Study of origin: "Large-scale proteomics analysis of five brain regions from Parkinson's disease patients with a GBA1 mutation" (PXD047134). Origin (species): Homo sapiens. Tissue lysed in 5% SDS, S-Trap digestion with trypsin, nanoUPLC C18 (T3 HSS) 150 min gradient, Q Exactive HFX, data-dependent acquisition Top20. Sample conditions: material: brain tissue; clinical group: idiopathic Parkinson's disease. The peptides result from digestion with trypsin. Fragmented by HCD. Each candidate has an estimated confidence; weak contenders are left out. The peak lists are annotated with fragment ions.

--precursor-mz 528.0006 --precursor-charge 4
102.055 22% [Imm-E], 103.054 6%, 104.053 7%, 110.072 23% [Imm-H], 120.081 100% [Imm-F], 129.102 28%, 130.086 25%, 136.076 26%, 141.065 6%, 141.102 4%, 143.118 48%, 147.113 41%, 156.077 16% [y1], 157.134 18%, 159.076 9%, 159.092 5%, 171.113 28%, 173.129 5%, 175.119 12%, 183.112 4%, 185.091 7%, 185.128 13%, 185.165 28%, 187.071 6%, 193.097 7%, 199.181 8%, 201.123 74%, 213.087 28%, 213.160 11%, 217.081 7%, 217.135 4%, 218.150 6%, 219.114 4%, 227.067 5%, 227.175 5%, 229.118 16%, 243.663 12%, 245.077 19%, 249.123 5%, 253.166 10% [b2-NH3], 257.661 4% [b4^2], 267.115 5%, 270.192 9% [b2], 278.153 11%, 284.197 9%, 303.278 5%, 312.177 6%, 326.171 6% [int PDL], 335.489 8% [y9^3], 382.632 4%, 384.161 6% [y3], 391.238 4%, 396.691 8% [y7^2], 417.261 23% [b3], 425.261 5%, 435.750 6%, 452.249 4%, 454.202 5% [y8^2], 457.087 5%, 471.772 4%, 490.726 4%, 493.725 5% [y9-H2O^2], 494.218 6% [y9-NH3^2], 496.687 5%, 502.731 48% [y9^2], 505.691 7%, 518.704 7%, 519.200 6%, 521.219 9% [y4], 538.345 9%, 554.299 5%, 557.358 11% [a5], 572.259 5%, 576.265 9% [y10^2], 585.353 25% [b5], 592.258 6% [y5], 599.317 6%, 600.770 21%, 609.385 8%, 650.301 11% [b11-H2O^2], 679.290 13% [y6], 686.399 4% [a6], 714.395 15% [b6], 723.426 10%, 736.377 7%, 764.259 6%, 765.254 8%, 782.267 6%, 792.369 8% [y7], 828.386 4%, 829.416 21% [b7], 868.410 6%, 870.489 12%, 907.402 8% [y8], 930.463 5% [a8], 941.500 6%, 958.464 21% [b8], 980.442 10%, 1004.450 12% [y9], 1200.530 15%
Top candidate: LRFPAEDEFPDLSAHNNH 0.99
Mass error: +1.0 ppm; Protein: Creatine kinase B-type (CKB, P12277); Position in protein: 12-29; Precursor neutral mass: 2107.973 Da; Order taken from the database: L1-R2